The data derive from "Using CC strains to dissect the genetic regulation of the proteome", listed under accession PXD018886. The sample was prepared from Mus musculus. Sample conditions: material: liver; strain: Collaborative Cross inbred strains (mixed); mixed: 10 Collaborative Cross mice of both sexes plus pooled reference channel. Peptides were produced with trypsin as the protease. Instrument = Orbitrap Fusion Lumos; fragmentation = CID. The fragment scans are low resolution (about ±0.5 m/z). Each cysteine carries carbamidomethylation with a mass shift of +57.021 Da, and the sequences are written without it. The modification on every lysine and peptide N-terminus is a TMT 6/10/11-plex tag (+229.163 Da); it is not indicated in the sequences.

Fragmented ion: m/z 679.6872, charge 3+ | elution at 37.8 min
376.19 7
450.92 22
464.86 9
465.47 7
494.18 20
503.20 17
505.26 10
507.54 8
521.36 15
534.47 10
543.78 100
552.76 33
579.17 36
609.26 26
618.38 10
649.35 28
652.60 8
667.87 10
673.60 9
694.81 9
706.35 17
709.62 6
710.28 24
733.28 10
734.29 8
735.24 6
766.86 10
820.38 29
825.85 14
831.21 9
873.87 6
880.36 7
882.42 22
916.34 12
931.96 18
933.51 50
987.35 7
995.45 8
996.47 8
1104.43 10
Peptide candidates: {"SQSEQDTVLNGDFIVR": "90%"}
Mods: only the fixed ones
Monoisotopic mass: 2036.0377 Da
Mass error: +1.0 ppm
Explained intensity: 54%
Cleavages seen: 7 of 15
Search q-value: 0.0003
Species: Mus musculus
Neutral mass: 2036.040 Da
Residues the ladder does not order: S1-V8, D12-F13
Fragment annotation:
649.35 → y5
706.35 → y6 +G
820.38 → y7 +N
933.51 → y8 +L
1104.43 → b8
552.76 → b8++
609.26 → b9++ +L
694.81 → b11++ +NG
825.85 → b13++ +DF
882.42 → b14++ +I
931.96 → b15++ +V
987.35 → b7-H2O
543.78 → b8-H2O++